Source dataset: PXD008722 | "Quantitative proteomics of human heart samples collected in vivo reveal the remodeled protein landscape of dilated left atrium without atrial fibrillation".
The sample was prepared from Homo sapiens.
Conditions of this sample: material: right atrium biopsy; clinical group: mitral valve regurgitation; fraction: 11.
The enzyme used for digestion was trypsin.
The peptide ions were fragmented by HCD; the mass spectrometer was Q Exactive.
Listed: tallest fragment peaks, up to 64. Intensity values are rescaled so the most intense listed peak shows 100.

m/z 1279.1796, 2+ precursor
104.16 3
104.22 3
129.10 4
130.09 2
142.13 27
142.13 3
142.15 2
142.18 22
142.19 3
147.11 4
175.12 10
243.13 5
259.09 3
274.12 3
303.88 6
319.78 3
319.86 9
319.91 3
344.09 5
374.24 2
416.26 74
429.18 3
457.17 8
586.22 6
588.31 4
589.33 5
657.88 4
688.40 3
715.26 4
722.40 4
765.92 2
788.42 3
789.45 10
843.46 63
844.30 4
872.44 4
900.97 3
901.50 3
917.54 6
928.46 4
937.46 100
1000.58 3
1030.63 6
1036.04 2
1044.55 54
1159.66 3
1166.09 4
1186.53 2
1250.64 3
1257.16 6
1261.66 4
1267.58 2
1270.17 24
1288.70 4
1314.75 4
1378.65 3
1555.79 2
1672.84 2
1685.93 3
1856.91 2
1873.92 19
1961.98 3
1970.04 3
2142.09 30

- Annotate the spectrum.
  y1: 175.12
LE internal: 243.13
EE internal: 259.09
y4: 416.26
y6: 588.31
y13^2: 657.88
y14^2: 722.40
y8: 788.42
y16^2: 843.46
b9: 872.44
y17^2: 900.97
y10: 1000.58
y20-NH3^2: 1036.04
y20^2: 1044.55
y23^2: 1166.09
prec-H2O^2: 1270.17
y13: 1314.75
y15-NH3: 1555.79
y16: 1685.93
b19: 1970.04
b21: 2142.09

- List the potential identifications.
  ILGADTSVDLEETGRVLSIGDGIAR, probability 99%

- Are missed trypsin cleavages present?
  1 missed: after R15.